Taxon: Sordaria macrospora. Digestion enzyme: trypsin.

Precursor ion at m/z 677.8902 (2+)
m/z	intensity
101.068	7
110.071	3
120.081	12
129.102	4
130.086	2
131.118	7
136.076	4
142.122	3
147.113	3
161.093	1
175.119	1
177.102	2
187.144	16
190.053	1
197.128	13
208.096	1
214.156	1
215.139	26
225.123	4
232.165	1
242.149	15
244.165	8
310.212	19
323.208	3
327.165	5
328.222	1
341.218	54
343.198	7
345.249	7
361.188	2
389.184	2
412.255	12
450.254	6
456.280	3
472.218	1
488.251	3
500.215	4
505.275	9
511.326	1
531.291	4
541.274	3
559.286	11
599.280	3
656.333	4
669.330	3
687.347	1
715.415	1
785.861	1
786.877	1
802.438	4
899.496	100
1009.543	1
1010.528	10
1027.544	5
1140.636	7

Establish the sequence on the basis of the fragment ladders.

The 2+ precursor at m/z 677.8902 corresponds to a neutral mass of 1353.766 Da.

From a start of water plus a proton (19.018), the y ions read from the C-terminal end:
y1 147.113: +128.095 = K
y2 244.165: +97.052 = P
y3 341.218: +97.053 = P
y4 412.255: +71.037 = A
y5 511.326: +99.071 = V
y7 715.415: +204.089 = possibly F + G
y8 802.438: +87.023 = S
y9 899.496: +97.058 = P
y10 1027.544: +128.048 = Q
y11 1140.636: +113.092 = L/I
From the end of the y ladder to the whole peptide (MH+): 214.14 = possibly L/I + T

We read the b series from the N-terminus, starting from a proton (1.007):
b2 215.139: +214.132 = possibly L/I + T
b3 328.222: +113.083 = L/I
b4 456.280: +128.058 = Q

Reading, N- to C-terminus: {214.132}LQPS{204.089}VAPPK (unresolved stretches are given as masses). L stands for leucine or isoleucine, which have the same mass.

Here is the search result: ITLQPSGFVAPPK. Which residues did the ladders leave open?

Gap 214.132 -> IT (214.132)
Gap 204.089 -> GF (204.090)
Whole peptide: calculated 1353.766 Da, measured 1353.766.

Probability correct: 99%
Peak labels: 147.113 y1, 244.165 y2, 341.218 y3, 412.255 y4, 511.326 y5, 715.415 y7, 802.438 y8, 899.496 y9, 450.254 y9(2+), 1027.544 y10, 1140.636 y11, 215.139 b2, 328.222 b3, 456.280 b4, 129.102 y1-H2O, 130.086 y1-NH3, 323.208 y3-H2O, 1009.543 y10-H2O, 1010.528 y10-NH3, 505.275 y10-H2O(2+), 197.128 b2-H2O, 310.212 b3-H2O, 187.144 a2, 214.156 int. LQ-CO, 242.149 int. LQ, 343.198 int. TLQ, 389.184 int. PSGF, 488.251 int. PSGFV, 559.286 int. PSGFVA, 120.081 imm(F)